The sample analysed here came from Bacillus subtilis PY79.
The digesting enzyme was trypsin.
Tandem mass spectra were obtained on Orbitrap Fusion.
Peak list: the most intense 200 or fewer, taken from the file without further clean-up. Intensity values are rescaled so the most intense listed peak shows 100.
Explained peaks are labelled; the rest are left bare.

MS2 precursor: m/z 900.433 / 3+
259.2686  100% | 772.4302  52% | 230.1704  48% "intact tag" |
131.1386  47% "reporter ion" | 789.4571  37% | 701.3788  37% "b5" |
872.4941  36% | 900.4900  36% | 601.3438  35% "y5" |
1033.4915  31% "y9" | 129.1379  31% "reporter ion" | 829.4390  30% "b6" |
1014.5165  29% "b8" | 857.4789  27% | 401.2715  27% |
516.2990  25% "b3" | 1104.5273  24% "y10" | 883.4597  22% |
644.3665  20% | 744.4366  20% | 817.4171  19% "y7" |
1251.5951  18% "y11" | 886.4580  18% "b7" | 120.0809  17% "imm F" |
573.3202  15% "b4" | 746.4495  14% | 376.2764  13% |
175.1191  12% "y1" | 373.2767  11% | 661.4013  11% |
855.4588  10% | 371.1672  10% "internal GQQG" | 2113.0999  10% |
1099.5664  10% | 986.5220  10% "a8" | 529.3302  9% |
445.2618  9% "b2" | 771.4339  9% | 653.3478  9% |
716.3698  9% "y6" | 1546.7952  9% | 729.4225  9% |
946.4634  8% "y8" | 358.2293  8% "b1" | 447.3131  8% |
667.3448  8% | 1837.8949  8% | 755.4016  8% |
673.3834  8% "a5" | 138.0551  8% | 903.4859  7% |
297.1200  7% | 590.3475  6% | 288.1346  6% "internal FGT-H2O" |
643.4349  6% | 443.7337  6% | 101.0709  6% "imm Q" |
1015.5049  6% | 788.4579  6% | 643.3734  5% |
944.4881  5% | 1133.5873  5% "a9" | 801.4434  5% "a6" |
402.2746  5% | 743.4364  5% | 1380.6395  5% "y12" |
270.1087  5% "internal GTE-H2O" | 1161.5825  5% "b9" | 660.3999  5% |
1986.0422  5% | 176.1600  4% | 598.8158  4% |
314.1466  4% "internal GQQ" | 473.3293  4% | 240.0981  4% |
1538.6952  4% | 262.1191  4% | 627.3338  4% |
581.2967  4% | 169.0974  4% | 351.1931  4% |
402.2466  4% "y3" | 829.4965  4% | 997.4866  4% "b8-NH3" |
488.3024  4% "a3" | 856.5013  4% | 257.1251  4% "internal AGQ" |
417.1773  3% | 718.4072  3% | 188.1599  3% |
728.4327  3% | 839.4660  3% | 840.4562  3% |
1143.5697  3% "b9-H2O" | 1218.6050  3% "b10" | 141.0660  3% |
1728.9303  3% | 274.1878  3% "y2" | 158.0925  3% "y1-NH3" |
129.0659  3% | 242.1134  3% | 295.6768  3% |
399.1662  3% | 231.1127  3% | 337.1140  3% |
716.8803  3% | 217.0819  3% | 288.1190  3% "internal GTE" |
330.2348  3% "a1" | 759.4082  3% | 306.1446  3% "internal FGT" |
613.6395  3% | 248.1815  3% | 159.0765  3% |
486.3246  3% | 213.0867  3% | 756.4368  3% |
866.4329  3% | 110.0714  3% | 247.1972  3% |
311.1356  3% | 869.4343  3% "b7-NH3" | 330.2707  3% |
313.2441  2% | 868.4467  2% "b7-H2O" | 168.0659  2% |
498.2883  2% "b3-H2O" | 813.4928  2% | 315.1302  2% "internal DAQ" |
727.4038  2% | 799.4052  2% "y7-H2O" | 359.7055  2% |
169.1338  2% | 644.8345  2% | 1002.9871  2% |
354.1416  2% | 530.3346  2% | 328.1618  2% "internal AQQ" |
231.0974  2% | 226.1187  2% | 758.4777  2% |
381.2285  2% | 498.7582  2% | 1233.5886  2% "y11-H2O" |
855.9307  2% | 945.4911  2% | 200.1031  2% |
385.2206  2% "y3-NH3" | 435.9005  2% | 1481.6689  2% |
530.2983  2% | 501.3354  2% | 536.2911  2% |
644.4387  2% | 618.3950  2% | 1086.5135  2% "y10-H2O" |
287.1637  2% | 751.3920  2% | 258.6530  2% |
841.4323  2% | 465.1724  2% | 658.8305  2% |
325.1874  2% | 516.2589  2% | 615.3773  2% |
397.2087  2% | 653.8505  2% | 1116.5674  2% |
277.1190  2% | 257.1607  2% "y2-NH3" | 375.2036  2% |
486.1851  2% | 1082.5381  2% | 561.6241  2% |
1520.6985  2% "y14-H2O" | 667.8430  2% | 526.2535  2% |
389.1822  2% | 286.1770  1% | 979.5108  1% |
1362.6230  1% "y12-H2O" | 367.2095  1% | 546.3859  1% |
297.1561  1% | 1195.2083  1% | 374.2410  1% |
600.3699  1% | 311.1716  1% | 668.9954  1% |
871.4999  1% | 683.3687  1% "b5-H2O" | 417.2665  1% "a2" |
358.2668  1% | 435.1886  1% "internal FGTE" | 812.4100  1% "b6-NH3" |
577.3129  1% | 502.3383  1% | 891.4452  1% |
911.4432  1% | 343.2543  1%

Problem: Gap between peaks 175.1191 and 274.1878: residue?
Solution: The step is 99.0687; valine (V) has residue mass 99.0684 and matches it.

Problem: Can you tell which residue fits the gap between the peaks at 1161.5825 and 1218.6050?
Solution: Peak-to-peak difference 57.0225; matches glycine (G), residue mass 57.0215.

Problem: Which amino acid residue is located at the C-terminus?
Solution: Arginine [R].

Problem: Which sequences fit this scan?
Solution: (tmt)-QSAGQQGQFGTEFASETDAQQVR
P(correct): 99%

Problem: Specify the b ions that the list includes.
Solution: b1, b2, b3, b4, b5, b6, b7, b8, b9 and b10.

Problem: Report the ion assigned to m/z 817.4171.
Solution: m/z: 817.4171 | Ion: y7 | Description: the last 7 residues (TDAQQVR), charge 1+